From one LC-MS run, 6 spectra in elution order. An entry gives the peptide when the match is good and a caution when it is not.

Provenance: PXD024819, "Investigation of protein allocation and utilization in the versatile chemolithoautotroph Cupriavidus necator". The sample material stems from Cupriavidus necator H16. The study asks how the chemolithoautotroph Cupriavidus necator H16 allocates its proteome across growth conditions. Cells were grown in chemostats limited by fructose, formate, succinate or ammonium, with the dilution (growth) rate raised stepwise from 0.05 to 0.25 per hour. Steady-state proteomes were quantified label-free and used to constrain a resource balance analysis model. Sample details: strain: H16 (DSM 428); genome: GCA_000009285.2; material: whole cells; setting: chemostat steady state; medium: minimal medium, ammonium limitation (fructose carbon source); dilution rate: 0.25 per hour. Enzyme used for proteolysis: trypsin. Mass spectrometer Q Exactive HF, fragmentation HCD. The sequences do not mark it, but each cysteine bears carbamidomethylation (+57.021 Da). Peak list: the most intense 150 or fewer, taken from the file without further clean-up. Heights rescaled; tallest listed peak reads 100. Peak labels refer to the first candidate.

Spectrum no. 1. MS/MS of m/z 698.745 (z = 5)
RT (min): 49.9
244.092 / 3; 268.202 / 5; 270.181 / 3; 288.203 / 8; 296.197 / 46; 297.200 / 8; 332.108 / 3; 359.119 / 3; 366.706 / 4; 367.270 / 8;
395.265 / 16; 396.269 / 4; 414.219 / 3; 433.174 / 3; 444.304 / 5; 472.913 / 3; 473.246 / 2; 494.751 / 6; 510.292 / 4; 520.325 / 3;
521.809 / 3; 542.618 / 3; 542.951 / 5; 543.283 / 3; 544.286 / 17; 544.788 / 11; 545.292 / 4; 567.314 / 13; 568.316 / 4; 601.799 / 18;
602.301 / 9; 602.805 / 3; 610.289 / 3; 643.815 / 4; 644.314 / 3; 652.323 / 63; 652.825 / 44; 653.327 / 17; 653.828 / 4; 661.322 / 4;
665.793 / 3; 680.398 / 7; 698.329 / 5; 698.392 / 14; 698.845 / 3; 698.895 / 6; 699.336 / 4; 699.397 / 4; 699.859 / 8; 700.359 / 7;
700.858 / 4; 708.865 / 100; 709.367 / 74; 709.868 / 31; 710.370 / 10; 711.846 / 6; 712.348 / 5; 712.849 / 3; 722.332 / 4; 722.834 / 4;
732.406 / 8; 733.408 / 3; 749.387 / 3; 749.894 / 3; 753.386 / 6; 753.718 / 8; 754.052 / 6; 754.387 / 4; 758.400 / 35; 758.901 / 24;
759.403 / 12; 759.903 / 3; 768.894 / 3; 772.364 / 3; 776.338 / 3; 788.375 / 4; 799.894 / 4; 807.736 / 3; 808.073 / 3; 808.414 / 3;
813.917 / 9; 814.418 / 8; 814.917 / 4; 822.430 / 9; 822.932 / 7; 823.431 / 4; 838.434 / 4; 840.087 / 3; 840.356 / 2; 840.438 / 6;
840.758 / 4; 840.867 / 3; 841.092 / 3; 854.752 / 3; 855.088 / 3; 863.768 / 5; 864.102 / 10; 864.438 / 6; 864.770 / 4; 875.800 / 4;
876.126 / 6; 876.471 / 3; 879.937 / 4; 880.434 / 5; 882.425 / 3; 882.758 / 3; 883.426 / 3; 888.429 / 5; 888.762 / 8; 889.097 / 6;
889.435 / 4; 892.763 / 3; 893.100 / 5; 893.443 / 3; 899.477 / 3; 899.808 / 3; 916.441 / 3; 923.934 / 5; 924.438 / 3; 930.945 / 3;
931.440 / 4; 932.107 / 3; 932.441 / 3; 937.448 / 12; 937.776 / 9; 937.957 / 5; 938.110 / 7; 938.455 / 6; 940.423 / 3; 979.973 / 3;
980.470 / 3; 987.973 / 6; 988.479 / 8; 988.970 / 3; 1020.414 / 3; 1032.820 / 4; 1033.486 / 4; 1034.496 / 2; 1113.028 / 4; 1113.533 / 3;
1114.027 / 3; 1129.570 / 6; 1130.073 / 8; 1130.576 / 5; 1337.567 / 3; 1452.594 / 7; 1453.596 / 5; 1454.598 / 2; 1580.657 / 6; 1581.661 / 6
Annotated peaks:
y3 +LRR	444.304
y7^2	494.751
y8^2 +V	544.286
y9^2 +D	601.799
y10^2 +T	652.323
y11^2 +L	708.865
y11^3	472.913
y12^2 +V	758.400
y13^2 +Q	822.430
y14^2 +D	879.937
b17^2	923.934
b18^2 +Q	987.973
y10-NH3^2	643.815
y12-H2O^2	749.387
y13-NH3^2	813.917
a3	270.181
int(DQ)	244.092
y11^3+i	473.246
y8^2+i	544.788
y8^2+2i	545.292
y9^2+i	602.301
y9^2+2i	602.805
y10-NH3^2+i	644.314
y10^2+i	652.825
y10^2+2i	653.327
y10^2+3i	653.828
y11^2+i	709.367
y11^2+2i	709.868
y11^2+3i	710.370
y12-H2O^2+i	749.894
y12^2+i	758.901
y12^2+2i	759.403
y12^2+3i	759.903
y13-NH3^2+i	814.418
y13-NH3^2+2i	814.917
y13^2+i	822.932
y13^2+2i	823.431
y14^2+i	880.434
b17^2+i	924.438
b18^2+i	988.479
Ranked matches:
* [Formyl]-LGVVNGLM[Oxidation]TTVHSYTNDQVLTDVYHEDLRR (prob. 0.10)
* LGVVNGLM[Oxidation]TTVHS[Formyl]YTNDQVLTDVYHEDLRR (prob. 0.05)
* LGVVNGLM[Oxidation]T[Formyl]TVHSYTNDQVLTDVYHEDLRR (prob. 0.05)
* LGVVNGLM[Oxidation]TT[Formyl]VHSYTNDQVLTDVYHEDLRR (prob. 0.05)
* something else (prob. 0.75)

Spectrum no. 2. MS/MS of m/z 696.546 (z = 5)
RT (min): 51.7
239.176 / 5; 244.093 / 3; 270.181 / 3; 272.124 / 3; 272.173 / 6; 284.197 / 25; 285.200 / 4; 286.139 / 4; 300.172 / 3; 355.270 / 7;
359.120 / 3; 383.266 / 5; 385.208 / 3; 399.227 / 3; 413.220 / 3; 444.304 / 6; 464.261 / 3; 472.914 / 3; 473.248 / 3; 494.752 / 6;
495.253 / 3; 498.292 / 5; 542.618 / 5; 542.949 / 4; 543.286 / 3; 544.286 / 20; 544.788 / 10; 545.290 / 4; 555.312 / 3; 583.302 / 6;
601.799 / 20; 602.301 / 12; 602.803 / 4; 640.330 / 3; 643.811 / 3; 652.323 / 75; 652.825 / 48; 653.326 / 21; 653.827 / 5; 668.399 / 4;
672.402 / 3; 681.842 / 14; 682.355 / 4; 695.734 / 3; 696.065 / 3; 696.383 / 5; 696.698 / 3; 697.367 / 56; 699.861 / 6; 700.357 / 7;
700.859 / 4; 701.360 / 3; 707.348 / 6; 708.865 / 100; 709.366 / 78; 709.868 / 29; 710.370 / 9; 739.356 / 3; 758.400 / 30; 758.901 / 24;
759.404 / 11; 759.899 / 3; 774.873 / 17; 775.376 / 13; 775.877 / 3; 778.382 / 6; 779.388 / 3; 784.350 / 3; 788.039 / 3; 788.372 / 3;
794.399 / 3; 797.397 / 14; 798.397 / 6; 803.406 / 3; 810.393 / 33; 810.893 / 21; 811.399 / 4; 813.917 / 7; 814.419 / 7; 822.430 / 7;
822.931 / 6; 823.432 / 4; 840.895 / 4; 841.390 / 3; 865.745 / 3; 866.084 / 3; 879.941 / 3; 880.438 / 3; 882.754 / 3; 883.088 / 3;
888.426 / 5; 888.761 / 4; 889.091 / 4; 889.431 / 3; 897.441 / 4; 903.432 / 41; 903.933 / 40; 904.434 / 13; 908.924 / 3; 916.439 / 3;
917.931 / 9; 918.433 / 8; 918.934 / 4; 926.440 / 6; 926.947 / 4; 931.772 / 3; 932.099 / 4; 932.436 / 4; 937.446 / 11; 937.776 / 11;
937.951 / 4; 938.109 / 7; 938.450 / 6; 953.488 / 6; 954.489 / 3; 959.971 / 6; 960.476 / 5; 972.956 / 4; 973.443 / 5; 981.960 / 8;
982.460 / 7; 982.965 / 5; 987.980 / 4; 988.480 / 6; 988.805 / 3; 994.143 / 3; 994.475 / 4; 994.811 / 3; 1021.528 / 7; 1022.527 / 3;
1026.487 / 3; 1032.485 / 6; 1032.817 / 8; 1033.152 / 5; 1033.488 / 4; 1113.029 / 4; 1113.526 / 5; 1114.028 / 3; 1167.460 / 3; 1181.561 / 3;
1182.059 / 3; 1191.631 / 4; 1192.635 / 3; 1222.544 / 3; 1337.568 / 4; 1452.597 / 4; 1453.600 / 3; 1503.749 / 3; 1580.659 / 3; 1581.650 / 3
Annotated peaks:
y3 +LRR	444.304
y6^2 +HED	413.220
y7^2 +Y	494.752
y8^2 +V	544.286
y9^2 +D	601.799
y10^2 +T	652.323
y11^2 +L	708.865
y11^3	472.914
y12^2 +V	758.400
y13^2 +Q	822.430
y14^2 +D	879.941
b3 +LGL	284.197
b4 +V	383.266
b5 +N[Deamidated]	498.292
b6 +G	555.312
b7 +L	668.399
b14	1503.749
y10-NH3^2	643.811
y11-H2O^2	699.861
y11-NH3^2	700.357
y13-NH3^2	813.917
b17-NH3^2	908.924
b18-NH3^2	972.956
a4	355.270
int(DQ)	244.093
int(GLV)	270.181
int(VN[Deamidated]G)	272.124
int(N[Deamidated]GL)	286.139
int(GLVN[Deamidated])	385.208
b3+i	285.200
y11^3+i	473.248
y7^2+i	495.253
y8^2+i	544.788
y8^2+2i	545.290
y9^2+i	602.301
y9^2+2i	602.803
y10^2+i	652.825
y10^2+2i	653.326
y10^2+3i	653.827
y11-NH3^2+i	700.859
y11-NH3^2+2i	701.360
y11^2+i	709.366
y11^2+2i	709.868
y11^2+3i	710.370
y12^2+i	758.901
y12^2+2i	759.404
y12^2+3i	759.899
y13-NH3^2+i	814.419
y13^2+i	822.931
y13^2+2i	823.432
y14^2+i	880.438
Ranked matches:
* LGLVN[Deamidated]GLM[Oxidation]TTVHSYTNDQVLTDVYHEDLRR via the M+2 peak (prob. 0.80)
* LGLVNGLM[Oxidation]TTVHSYTN[Deamidated]DQVLTDVYHEDLRR via the M+2 peak (prob. 0.10)

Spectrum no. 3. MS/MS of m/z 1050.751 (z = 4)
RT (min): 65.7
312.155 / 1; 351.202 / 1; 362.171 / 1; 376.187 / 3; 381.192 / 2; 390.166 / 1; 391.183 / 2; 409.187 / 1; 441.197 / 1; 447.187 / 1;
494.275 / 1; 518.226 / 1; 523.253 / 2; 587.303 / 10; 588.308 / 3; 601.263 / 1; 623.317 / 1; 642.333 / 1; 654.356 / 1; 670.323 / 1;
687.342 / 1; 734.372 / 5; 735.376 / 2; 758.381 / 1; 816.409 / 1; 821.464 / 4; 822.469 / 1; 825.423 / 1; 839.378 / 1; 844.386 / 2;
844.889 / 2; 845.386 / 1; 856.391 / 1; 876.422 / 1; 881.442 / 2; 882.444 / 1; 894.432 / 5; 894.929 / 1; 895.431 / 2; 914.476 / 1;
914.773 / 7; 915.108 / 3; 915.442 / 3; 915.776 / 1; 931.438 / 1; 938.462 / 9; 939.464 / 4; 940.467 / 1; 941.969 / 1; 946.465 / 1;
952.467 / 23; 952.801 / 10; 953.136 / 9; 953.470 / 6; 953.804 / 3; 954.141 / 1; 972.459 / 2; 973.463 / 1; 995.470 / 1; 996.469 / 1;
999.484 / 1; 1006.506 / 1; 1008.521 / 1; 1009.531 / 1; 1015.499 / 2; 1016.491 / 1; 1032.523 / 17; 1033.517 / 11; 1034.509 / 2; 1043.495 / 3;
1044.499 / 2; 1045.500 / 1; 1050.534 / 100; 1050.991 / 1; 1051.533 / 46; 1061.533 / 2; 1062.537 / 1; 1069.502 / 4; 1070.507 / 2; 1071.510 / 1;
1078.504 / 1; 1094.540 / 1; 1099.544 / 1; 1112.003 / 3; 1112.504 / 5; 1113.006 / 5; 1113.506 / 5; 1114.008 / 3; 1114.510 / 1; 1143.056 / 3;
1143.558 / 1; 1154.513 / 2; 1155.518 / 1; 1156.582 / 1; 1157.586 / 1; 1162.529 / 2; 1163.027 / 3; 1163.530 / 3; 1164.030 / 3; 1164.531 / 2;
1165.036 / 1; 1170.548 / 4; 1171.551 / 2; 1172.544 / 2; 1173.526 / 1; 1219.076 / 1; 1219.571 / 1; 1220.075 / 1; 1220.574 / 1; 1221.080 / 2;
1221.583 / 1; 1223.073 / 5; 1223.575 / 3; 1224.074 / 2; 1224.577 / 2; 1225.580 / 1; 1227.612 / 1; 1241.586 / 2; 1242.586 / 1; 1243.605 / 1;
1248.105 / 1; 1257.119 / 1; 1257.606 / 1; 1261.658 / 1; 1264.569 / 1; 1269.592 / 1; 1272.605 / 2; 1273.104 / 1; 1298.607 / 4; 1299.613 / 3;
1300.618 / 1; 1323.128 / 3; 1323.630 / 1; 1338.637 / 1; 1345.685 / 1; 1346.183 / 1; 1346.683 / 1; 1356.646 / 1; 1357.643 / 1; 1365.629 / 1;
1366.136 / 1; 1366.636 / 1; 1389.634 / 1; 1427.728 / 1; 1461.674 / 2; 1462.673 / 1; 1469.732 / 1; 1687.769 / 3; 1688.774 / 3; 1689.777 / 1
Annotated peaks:
y3 +DEK	391.183
y5 +PV	587.303
y6 +F	734.372
y7 +F	881.442
y8 +G	938.462
y9 +M	1069.502
y10 +T	1170.548
y11 +A	1241.586
y12 +G	1298.607
y13 +Y	1461.674
y15 +PE	1687.769
y15^2	844.386
y25^2	1365.629
b3 +FVE	376.187
b4 +F	523.253
b5 +F	670.323
b7 +GE	856.391
b13	1356.646
b14 +L	1469.732
b11-H2O	1154.513
b13-H2O	1338.637
b18-NH3^2	946.465
b24-NH3^2	1248.105
a5	642.333
int(PVD)	312.155
int(PEY)	390.166
int(PVDE)	441.197
int(PEYG)	447.187
int(PEYGA)	518.226
int(PDRATI)	654.356
y5+i	588.308
y6+i	735.376
y15^2+i	844.889
y15^2+2i	845.386
y7+i	882.444
y8+i	939.464
y8+2i	940.467
y9+i	1070.507
y9+2i	1071.510
b11-H2O+i	1155.518
y10+i	1171.551
y11+i	1242.586
y12+i	1299.613
y12+2i	1300.618
b13+i	1357.643
y25^2+i	1366.136
y25^2+2i	1366.636
y13+i	1462.673
y15+i	1688.774
y15+2i	1689.777
Ranked matches:
* FVEFFGEGTASLALPDRATIGNM[Oxidation]APEYGATMGFFPVDEK via the M+1 peak (prob. 0.90)

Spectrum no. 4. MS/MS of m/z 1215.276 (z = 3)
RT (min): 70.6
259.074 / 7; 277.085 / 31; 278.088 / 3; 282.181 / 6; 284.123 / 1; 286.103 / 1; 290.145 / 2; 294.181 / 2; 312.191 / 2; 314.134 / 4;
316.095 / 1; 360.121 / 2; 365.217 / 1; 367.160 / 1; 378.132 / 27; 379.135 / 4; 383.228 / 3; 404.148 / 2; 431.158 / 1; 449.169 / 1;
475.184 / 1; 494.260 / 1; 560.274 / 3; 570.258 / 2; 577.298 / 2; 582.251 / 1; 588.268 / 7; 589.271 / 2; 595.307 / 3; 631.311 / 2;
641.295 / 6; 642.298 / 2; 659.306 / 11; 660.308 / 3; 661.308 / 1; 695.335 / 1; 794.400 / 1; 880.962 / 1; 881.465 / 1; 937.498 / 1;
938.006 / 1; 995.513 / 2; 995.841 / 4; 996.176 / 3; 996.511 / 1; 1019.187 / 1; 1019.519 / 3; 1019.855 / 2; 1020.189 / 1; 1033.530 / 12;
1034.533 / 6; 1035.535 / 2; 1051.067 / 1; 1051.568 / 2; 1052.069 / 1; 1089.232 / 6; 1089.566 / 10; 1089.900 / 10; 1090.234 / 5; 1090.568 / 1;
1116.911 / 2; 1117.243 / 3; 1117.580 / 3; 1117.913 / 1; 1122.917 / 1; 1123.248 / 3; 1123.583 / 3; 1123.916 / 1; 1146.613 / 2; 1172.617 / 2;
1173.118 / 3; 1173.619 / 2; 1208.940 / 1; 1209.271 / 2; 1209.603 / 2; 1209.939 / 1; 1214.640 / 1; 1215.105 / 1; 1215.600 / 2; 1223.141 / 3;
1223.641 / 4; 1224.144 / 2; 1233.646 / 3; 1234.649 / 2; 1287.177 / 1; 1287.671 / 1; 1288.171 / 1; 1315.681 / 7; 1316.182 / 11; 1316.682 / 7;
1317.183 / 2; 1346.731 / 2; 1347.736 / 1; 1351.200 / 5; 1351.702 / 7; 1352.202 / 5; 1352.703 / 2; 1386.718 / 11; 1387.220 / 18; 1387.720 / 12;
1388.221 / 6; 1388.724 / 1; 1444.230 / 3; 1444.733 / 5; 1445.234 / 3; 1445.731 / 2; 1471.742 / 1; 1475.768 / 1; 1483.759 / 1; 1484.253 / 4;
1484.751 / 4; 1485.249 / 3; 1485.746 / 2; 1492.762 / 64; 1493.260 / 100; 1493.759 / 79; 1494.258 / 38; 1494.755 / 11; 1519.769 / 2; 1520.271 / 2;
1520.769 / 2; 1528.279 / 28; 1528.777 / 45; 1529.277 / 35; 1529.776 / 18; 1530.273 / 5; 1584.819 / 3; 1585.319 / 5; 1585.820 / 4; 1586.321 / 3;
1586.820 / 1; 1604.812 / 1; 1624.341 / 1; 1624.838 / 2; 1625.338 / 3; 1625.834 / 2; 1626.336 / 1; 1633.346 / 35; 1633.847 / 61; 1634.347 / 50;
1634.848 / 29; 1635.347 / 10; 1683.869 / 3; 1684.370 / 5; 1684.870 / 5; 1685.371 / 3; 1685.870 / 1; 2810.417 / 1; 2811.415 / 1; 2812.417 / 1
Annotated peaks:
y2 +DR	290.145
y4 +YE	582.251
y5 +L	695.335
y6 +V	794.400
y9 +PAA	1033.530
y10 +L	1146.613
y11 +S	1233.646
y12 +L	1346.731
y13 +E	1475.768
y14 +E	1604.812
y15^2 +R	880.962
y16^2 +L	937.498
y18^2 +NL	1051.067
y20^2 +GW	1172.617
y21^2 +T	1223.141
y22^2 +Q	1287.177
y23^2 +G	1315.681
y24^2 +A	1351.200
y25^2 +A	1386.718
y26^2 +D	1444.230
y27^2 +P	1492.762
y28^2 +A	1528.279
y29^2 +I	1584.819
y30^2 +P	1633.346
y30^3	1089.232
y31^2 +T	1683.869
y31^3	1122.917
b2 +M[Oxidation]E	277.085
b3 +T	378.132
b4 +P	475.184
b5 +I	588.268
b6 +A	659.306
y27-H2O^2	1483.759
y27-NH3^2	1484.253
y28-NH3^2	1519.769
y30-H2O^2	1624.341
y30-NH3^2	1624.838
b2-H2O	259.074
b3-CH4SO	314.134
b3-H2O	360.121
b5-H2O	570.258
b6-CH4SO	595.307
b6-H2O	641.295
a5	560.274
a6	631.311
p-H2O^3	1208.940
int(PIA)	282.181
int(APD)	284.123
int(TPI-H2O)	294.181
int(TPI)	312.191
int(TPIA)	383.228
int(PIAPD)	494.260
b2+i	278.088
b3+i	379.135
b5+i	589.271
b6-H2O+i	642.298
b6+i	660.308
b6+2i	661.308
y15^2+i	881.465
y16^2+i	938.006
y9+i	1034.533
y9+2i	1035.535
y18^2+i	1051.568
y18^2+2i	1052.069
y30^3+i	1089.566
y30^3+2i	1089.900
y30^3+3i	1090.234
y31^3+i	1123.248
y31^3+2i	1123.583
y31^3+3i	1123.916
y20^2+i	1173.118
y20^2+2i	1173.619
p-H2O^3+i	1209.271
p-H2O^3+2i	1209.603
p-H2O^3+3i	1209.939
y21^2+i	1223.641
y21^2+2i	1224.144
y11+i	1234.649
y22^2+i	1287.671
y22^2+2i	1288.171
y23^2+i	1316.182
y23^2+2i	1316.682
y23^2+3i	1317.183
y12+i	1347.736
y24^2+i	1351.702
y24^2+2i	1352.202
y24^2+3i	1352.703
y25^2+i	1387.220
y25^2+2i	1387.720
y25^2+3i	1388.221
y26^2+i	1444.733
y26^2+2i	1445.234
y26^2+3i	1445.731
y27-NH3^2+i	1484.751
y27-NH3^2+2i	1485.249
y27-NH3^2+3i	1485.746
y27^2+i	1493.260
y27^2+2i	1493.759
y27^2+3i	1494.258
y28-NH3^2+i	1520.271
y28-NH3^2+2i	1520.769
y28^2+i	1528.777
y28^2+2i	1529.277
y28^2+3i	1529.776
y29^2+i	1585.319
y29^2+2i	1585.820
y29^2+3i	1586.321
y30-NH3^2+i	1625.338
y30-NH3^2+2i	1625.834
y30-NH3^2+3i	1626.336
y30^2+i	1633.847
y30^2+2i	1634.347
y30^2+3i	1634.848
y31^2+i	1684.370
y31^2+2i	1684.870
y31^2+3i	1685.371
Ranked matches:
* M[Oxidation]ETPIAPDAAGQTGWNLLREELSLPAAVLYEDR via the M+1 peak (prob. 0.99)

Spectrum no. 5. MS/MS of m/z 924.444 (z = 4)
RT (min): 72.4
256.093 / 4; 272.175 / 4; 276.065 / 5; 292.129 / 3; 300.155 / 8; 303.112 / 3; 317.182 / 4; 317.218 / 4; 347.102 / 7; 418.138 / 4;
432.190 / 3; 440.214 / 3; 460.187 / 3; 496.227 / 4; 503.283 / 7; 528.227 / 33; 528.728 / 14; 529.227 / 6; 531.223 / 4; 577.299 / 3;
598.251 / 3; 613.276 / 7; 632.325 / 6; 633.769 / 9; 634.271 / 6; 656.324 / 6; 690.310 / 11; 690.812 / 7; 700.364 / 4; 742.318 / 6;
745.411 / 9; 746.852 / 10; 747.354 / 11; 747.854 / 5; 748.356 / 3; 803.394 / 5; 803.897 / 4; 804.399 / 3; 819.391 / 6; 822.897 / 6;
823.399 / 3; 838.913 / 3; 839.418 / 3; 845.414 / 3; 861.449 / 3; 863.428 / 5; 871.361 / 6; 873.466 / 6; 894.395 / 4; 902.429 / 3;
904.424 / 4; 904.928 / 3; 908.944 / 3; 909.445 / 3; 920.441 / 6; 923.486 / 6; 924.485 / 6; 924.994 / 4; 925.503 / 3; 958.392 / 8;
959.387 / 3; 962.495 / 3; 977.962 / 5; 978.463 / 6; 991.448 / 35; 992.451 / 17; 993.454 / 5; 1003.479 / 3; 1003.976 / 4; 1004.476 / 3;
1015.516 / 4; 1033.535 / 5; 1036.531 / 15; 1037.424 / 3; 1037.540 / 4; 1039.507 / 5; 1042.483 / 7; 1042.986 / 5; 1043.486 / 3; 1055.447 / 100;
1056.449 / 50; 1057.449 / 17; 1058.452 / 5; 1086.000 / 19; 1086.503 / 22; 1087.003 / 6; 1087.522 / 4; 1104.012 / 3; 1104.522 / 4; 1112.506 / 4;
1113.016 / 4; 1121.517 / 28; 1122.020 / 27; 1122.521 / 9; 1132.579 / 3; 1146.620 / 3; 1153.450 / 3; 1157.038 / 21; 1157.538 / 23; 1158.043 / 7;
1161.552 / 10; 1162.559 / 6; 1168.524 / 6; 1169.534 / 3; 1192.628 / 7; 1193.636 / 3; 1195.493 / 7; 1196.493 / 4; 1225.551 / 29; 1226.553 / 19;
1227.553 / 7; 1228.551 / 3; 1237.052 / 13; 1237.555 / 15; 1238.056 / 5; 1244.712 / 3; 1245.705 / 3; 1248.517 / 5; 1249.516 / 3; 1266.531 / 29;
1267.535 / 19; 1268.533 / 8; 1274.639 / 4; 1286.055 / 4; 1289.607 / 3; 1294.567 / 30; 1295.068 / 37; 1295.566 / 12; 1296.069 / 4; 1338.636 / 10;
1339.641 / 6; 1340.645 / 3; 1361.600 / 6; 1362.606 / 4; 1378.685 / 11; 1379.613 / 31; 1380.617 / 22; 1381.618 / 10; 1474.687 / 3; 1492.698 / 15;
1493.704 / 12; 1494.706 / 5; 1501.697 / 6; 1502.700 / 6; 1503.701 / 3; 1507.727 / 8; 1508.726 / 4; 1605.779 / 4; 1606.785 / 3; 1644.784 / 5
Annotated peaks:
y5	613.276
y6 +E	742.318
y7 +E	871.361
y8 +S	958.392
y9 +P	1055.447
y9^2	528.227
y10 +L	1168.524
y11 +G	1225.551
y12 +L	1338.636
y13 +Y	1501.697
b7	656.324
b8 +Y	819.391
b9 +T	920.441
b11 +CD	1195.493
b12 +A	1266.531
b13 +L	1379.613
b14 +I	1492.698
b15 +I	1605.779
y8-CH4SO	894.395
y9-CH4SO	991.448
y9-CH4SO^2	496.227
y11-CH4SO	1161.552
y12-CH4SO	1274.639
b9-H2O	902.429
b12-H2O	1248.517
b13-H2O	1361.600
b14-H2O	1474.687
int(CD)	276.065
int(QY)	292.129
int(DAL)	300.155
int(CDA)	347.102
int(CDAL)	460.187
y9^2+i	528.728
y9^2+2i	529.227
y8+i	959.387
y9-CH4SO+i	992.451
y9-CH4SO+2i	993.454
y9+i	1056.449
y9+2i	1057.449
y9+3i	1058.452
y11-CH4SO+i	1162.559
y10+i	1169.534
b11+i	1196.493
y11+i	1226.553
y11+2i	1227.553
y11+3i	1228.551
b12-H2O+i	1249.516
b12+i	1267.535
b12+2i	1268.533
y12+i	1339.641
y12+2i	1340.645
b13-H2O+i	1362.606
b13+i	1380.617
b13+2i	1381.618
b14+i	1493.704
b14+2i	1494.706
y13+i	1502.700
y13+2i	1503.701
b15+i	1606.785
Ranked matches:
* LIGDAGEYTCDALIIATGASAQYLGLPSEESFM[Oxidation]GR via the M+2 peak (prob. 0.99)

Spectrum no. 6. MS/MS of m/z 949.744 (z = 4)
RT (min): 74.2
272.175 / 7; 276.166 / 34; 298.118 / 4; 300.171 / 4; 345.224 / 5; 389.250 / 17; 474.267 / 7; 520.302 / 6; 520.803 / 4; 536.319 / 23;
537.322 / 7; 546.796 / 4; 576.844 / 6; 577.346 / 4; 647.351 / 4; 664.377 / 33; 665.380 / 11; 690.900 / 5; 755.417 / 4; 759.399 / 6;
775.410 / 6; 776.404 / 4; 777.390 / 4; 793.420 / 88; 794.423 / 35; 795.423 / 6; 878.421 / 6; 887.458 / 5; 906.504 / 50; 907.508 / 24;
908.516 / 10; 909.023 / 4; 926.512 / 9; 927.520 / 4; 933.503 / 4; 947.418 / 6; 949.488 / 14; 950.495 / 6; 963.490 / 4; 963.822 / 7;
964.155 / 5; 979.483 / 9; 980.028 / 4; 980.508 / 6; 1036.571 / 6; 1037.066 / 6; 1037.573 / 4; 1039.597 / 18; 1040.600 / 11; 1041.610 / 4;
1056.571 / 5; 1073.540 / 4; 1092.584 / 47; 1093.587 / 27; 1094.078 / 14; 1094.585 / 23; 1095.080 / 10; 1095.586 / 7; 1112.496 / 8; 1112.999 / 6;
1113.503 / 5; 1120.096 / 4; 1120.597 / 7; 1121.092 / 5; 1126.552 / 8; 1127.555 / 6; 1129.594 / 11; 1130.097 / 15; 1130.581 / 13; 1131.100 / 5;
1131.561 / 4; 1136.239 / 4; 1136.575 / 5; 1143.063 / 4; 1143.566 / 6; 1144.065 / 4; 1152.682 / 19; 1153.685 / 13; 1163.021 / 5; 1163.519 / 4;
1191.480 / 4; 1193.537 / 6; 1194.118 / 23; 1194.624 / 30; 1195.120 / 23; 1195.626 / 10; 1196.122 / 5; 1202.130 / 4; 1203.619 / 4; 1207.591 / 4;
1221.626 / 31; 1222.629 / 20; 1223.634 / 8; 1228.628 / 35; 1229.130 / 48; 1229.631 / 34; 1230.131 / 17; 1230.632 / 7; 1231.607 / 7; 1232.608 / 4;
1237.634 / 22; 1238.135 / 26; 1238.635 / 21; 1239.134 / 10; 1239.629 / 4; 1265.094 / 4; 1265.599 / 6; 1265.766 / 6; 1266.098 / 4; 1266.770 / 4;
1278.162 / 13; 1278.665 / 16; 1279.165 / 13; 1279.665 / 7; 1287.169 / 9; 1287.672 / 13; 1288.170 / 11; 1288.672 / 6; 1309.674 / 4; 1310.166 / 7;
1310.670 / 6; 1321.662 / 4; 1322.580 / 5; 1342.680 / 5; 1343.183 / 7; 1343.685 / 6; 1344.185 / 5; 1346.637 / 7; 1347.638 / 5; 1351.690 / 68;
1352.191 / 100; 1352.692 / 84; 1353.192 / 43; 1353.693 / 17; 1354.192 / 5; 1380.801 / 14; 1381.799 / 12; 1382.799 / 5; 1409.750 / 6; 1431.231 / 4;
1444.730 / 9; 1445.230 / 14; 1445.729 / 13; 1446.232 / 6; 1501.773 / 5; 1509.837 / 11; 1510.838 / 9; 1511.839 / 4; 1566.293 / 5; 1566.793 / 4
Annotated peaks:
y2 +TR	276.166
y3 +L	389.250
y4 +F	536.319
y5 +Q	664.377
y6 +E	793.420
y7 +L	906.504
y8 +W	1092.584
y8^2	546.796
y9 +E	1221.626
y19^2	1143.063
y20^2 +E	1207.591
y21^2 +D	1265.094
b8	926.512
b9 +L	1039.597
b9^2	520.302
b10 +L	1152.682
b10^2	576.844
b11 +L	1265.766
b12 +D	1380.801
b12^2	690.900
b13 +E	1509.837
b13^2	755.417
b17^2	980.028
b18^2 +L	1036.571
b20^2 +DA	1129.594
b21^2 +E	1194.118
b22^2 +S	1237.634
b23^2 +V	1287.169
b24^2 +E	1351.690
b25^2 +W	1444.730
b25^3	963.490
y5-NH3	647.351
y6-H2O	775.410
y9-H2O	1203.619
b20-H2O^2	1120.597
b22-H2O^2	1228.628
b23-H2O^2	1278.162
b24-H2O^2	1342.680
int(WL-CO)	272.175
int(WL)	300.171
b9^2+i	520.803
y4+i	537.322
b10^2+i	577.346
y5+i	665.380
y6+i	794.423
y6+2i	795.423
y7+i	907.508
y7+2i	908.516
b8+i	927.520
b25^3+i	963.822
b25^3+2i	964.155
b18^2+i	1037.066
b18^2+2i	1037.573
b9+i	1040.600
b9+2i	1041.610
y8+i	1093.587
y8+2i	1094.585
y8+3i	1095.586
b20-H2O^2+i	1121.092
b20^2+i	1130.097
y19^2+i	1143.566
y19^2+2i	1144.065
b10+i	1153.685
b21^2+i	1194.624
b21^2+2i	1195.120
b21^2+3i	1195.626
y9+i	1222.629
y9+2i	1223.634
b22-H2O^2+i	1229.130
b22-H2O^2+2i	1229.631
b22-H2O^2+3i	1230.131
b22^2+i	1238.135
b22^2+2i	1238.635
b22^2+3i	1239.134
y21^2+i	1265.599
y21^2+2i	1266.098
b11+i	1266.770
b23-H2O^2+i	1278.665
b23-H2O^2+2i	1279.165
b23-H2O^2+3i	1279.665
b23^2+i	1287.672
b23^2+2i	1288.170
b23^2+3i	1288.672
b24-H2O^2+i	1343.183
b24-H2O^2+2i	1343.685
b24-H2O^2+3i	1344.185
b24^2+i	1352.191
b24^2+2i	1352.692
b24^2+3i	1353.192
b12+i	1381.799
b12+2i	1382.799
b25^2+i	1445.230
b25^2+2i	1445.729
b25^2+3i	1446.232
b13+i	1510.838
b13+2i	1511.839
Ranked matches:
* LLLSRPDMLLLDEPTNHLDAESVEWLEQFLTR via the M+2 peak (prob. 0.99)